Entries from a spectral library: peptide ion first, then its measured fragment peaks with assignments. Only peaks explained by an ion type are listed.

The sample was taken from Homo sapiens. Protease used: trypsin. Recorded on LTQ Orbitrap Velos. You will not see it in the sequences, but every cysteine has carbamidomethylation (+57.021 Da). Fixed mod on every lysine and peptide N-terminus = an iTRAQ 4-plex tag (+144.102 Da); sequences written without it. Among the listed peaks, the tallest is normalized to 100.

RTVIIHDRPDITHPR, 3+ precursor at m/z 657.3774
110.071 26 Imm-H
157.109 6 y1-H2O
175.119 21 y1
255.146 27 y2-NH3
272.173 20 y2
487.764 6 y8-NH3^2
490.294 9 b7^2
496.277 41 y8^2
510.277 6 y4
559.833 11 b8-NH3^2
568.348 14 b8^2
597.393 6 b4-NH3
614.413 8 b4
623.365 51 y5
651.372 15 p-H2O^3
651.705 70 p-NH3^3
652.039 100 p-NH3^3 isotope
665.873 11 b10-NH3^2
674.387 45 b10^2
674.888 45 b10^2 isotope
699.502 7 a5
727.498 16 b5
772.452 6 b12-H2O^2
772.945 8 b12-NH3^2
835.450 44 y7
841.477 6 b13-NH3^2
849.982 14 b13^2
850.483 21 b13^2 isotope
979.584 14 b7
Assignment confidence: near certain, 99%